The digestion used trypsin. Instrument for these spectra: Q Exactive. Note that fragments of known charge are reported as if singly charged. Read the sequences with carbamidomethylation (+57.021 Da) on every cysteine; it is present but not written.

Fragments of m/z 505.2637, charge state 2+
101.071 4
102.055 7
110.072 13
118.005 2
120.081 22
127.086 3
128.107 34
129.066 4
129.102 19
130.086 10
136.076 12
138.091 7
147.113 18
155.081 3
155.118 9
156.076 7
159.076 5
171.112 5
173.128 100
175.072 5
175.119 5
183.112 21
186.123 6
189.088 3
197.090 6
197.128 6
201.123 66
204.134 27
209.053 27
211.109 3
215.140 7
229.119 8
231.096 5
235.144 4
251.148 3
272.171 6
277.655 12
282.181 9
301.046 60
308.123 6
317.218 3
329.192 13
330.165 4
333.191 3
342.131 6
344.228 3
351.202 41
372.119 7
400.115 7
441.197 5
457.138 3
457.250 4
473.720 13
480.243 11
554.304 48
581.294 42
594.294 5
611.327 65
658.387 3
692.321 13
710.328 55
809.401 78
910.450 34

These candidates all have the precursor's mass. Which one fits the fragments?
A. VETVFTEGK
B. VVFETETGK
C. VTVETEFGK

C, VTVETEFGK.

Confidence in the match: 99%
Explained peaks:
ion	m/z
a(2)+	173.128
y(7)+	809.401
b(2)+	201.123
y(6)+	710.328
y(5)+	581.294
y(3)+	351.202
y(8)+	910.450
y(2)+	204.134
imm F	120.081
b(2)-H2O+	183.112
y(1)-H2O+	129.102
y(1)+	147.113
y(6)-H2O+	692.321
y(4)+	480.243
y(1)-NH3+	130.086
b(3)-H2O+	282.181
internal VE	229.119
imm E	102.055
y(2)-H2O+	186.123
internal ET	231.096
internal TVE	330.165
internal VE-H2O	211.109
y(3)-H2O+	333.191